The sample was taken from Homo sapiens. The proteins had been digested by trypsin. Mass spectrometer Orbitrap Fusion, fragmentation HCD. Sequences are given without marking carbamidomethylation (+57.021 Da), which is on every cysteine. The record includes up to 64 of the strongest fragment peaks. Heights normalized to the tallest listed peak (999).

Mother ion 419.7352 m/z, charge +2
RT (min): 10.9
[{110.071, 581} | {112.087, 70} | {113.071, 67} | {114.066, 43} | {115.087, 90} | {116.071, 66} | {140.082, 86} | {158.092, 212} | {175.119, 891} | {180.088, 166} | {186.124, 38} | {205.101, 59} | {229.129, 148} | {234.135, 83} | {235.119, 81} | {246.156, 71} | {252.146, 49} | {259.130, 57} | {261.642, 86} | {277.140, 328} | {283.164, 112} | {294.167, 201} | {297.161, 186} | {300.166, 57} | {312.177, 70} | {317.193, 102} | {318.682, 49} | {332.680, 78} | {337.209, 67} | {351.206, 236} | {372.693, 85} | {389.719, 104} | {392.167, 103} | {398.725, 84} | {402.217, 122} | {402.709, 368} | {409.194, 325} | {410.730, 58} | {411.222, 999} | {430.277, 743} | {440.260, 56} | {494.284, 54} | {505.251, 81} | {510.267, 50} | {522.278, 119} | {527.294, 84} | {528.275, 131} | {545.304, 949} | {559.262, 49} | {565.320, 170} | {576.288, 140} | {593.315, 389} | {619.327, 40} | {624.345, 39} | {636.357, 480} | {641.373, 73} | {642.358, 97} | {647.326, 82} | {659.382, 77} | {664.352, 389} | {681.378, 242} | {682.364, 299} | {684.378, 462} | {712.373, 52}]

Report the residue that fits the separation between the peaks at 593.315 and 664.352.
A gap of 71.037 fits alanine (A), residue mass 71.037.

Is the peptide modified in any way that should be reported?
No modification to report.

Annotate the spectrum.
{"175.119": "y1 +R", "246.156": "y2 +A", "317.193": "y3 +A", "430.277": "y4 +L", "545.304": "y5 +D", "351.206": "y6^2 +R", "294.167": "b2 +HR", "409.194": "b3 +D", "522.278": "b4 +L", "261.642": "b4^2", "593.315": "b5 +A", "297.161": "b5^2", "664.352": "b6 +A", "332.680": "b6^2", "158.092": "y1-NH3", "229.129": "y2-NH3", "300.166": "y3-NH3", "527.294": "y5-H2O", "528.275": "y5-NH3", "684.378": "y6-NH3", "277.140": "b2-NH3", "392.167": "b3-NH3", "505.251": "b4-NH3", "576.288": "b5-NH3", "647.326": "b6-NH3", "494.284": "a4", "565.320": "a5", "636.357": "a6", "410.730": "prec-H2O^2", "411.222": "prec-NH3^2", "110.071": "imm H", "112.087": "imm R-NH3"}

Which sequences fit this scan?
HRDLAAR (very high)

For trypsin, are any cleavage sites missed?
1, on the C-terminal side of R2.

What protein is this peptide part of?
Epidermal growth factor receptor (EGFR, P00533), residues 835 to 841; number of other genes with the same peptide: 60.

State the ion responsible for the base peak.
What appears at m/z 411.222 is prec-NH3^2, namely the whole peptide after loss of ammonia.